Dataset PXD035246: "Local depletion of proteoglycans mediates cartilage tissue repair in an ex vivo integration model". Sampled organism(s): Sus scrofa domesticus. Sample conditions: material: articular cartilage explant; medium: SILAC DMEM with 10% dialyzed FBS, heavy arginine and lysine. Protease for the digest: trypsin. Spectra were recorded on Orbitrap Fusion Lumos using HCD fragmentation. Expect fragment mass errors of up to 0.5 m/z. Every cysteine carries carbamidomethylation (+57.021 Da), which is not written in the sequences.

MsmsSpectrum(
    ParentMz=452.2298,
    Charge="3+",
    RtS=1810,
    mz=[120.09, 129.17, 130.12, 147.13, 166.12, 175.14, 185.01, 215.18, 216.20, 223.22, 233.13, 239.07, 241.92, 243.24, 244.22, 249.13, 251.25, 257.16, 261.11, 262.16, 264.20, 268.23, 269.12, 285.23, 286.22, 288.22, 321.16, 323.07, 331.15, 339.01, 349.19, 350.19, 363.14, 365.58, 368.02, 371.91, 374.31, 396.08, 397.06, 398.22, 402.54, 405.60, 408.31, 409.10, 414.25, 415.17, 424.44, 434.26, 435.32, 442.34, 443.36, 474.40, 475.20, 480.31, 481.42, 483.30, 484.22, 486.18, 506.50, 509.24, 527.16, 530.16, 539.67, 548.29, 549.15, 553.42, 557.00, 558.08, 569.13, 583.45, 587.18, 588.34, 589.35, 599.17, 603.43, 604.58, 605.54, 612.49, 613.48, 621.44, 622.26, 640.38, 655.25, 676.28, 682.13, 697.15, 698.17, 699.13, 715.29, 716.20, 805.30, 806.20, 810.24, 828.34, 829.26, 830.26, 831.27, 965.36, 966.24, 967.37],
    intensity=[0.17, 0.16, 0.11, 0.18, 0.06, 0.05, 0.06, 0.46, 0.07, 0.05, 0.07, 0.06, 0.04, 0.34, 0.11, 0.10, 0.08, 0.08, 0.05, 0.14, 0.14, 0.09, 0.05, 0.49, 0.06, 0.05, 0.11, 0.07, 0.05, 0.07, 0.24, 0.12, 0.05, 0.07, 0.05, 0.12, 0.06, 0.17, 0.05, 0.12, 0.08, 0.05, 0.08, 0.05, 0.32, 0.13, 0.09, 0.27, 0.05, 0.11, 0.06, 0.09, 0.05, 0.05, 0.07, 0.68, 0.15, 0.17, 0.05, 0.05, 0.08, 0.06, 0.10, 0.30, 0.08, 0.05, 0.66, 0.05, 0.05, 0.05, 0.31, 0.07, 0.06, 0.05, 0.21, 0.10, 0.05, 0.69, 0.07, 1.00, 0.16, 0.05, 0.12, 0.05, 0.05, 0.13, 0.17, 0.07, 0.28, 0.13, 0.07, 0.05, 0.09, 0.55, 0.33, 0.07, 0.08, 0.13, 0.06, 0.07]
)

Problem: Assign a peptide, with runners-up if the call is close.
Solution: IEFHLQTHSDK - 99%

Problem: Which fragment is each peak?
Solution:
120.09 → Imm-F
147.13 → y1
215.18 → a2
243.24 → b2
262.16 → y2
264.20 → b4 2+
321.16 → b5 2+
331.15 → y3-H2O
349.19 → y3
483.30 → y8 2+
486.18 → y4
509.24 → b4-H2O
527.16 → b4
557.00 → y9 2+
587.18 → y5
588.34 → y5 isotope
621.44 → y10 2+
640.38 → b5
715.29 → y6
716.20 → y6 isotope
828.34 → y7
829.26 → y7 isotope
965.36 → y8
966.24 → y8 isotope